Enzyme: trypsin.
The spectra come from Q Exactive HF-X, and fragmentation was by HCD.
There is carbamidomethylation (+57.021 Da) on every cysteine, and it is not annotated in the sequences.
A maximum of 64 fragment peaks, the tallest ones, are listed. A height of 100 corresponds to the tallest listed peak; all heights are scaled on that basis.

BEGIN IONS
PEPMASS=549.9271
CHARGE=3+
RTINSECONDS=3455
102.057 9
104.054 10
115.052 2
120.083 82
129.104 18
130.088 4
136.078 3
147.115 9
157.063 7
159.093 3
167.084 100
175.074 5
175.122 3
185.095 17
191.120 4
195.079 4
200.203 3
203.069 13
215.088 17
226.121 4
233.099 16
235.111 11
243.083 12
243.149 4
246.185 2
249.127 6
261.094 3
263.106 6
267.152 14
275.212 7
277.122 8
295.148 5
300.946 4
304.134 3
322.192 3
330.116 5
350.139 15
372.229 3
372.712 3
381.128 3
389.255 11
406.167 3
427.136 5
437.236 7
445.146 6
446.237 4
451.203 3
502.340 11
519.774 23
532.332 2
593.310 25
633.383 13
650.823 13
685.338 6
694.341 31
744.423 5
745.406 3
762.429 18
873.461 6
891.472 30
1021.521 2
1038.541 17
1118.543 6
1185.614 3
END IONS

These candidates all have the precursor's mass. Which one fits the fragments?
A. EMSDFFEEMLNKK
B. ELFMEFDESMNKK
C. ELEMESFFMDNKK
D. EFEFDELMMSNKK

A

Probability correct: 0.99
Annotation: 102.057 = a1+, 104.054 = imm M, 120.083 = imm F, 129.104 = y1-H2O+, 130.088 = y1-NH3+, 147.115 = y1+, 175.074 = int. SD-CO, 203.069 = int. SD, 233.099 = a2+, 235.111 = int. DF-CO, 243.083 = b2-H2O+, 243.149 = int. NK, 249.127 = int. FE-CO, 261.094 = b2+, 263.106 = int. DF, 267.152 = int. FF-CO, 275.212 = y2+, 277.122 = int. FE, 295.148 = int. FF, 330.116 = b3-H2O+, 350.139 = int. SDF, 372.229 = y3-NH3+, 372.712 = y6-H2O++, 389.255 = y3+, 406.167 = int. FEE, 437.236 = y7-H2O++, 445.146 = b4-H2O+, 446.237 = y7++, 502.340 = y4+, 519.774 = y8++, 593.310 = y9++, 633.383 = y5+, 650.823 = y10++, 685.338 = y11-H2O++, 694.341 = y11++, 744.423 = y6-H2O+, 745.406 = y6-NH3+, 762.429 = y6+, 873.461 = y7-H2O+, 891.472 = y7+, 1021.521 = y8-NH3+, 1038.541 = y8+, 1185.614 = y9+